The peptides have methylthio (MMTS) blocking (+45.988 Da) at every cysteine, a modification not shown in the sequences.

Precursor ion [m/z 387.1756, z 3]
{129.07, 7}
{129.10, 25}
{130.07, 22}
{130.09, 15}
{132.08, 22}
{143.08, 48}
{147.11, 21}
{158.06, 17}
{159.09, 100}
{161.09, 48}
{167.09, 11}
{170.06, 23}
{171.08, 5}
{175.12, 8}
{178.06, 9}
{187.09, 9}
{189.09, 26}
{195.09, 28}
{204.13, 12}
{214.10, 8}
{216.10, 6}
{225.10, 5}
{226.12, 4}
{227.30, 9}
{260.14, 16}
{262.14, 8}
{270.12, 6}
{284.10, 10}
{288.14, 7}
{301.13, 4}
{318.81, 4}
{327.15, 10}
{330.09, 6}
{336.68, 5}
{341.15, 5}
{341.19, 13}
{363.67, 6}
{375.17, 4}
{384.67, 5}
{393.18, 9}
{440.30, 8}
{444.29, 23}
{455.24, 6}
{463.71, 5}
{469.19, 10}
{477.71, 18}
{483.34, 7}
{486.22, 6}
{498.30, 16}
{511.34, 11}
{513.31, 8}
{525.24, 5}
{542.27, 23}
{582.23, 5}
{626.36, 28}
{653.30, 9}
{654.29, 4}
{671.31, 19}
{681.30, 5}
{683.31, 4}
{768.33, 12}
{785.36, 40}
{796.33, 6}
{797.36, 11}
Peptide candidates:
#1 STWNESNHGK	99%
Mods: none
Elemental formula: C48H70N16O18
Monoisotopic mass: 1158.5054 Da
Mass error: -0.4 ppm
Share of listed intensity explained: 56%
Backbone bonds with an ion: 8 of 9
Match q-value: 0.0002
Specificity: one end was not made by the enzyme
Marked peaks: {"y1-H2O": 129.10, "y1-NH3": 130.09, "y1": 147.11, "imm. W": 159.09, "a2": 161.09, "internal HG-CO": 167.09, "b2-H2O": 171.08, "b2": 189.09, "internal HG": 195.09, "y2": 204.13, "internal TW-CO": 260.14, "internal TW-H2O": 270.12, "internal TW": 288.14, "internal WN": 301.13, "y6-H2O++": 327.15, "y3": 341.19, "b3": 375.17, "y7-NH3++": 384.67, "y7++": 393.18, "y4": 455.24, "y8-NH3++": 477.71, "y8++": 486.22, "y5-NH3": 525.24, "y5": 542.27, "y6-H2O": 653.30, "y6": 671.31, "y7-NH3": 768.33, "y7": 785.36}

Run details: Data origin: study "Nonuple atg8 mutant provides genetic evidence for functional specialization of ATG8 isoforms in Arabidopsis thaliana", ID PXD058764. Organism(s): Arabidopsis thaliana. Conditions of this sample: strain: Col-0; material: seedlings, 7-day-old; extract: streptavidin pull-down of biotinylated proteins, on-bead trypsin digest. Protease: trypsin. MS/MS on Orbitrap Exploris 480, fragmentation by HCD.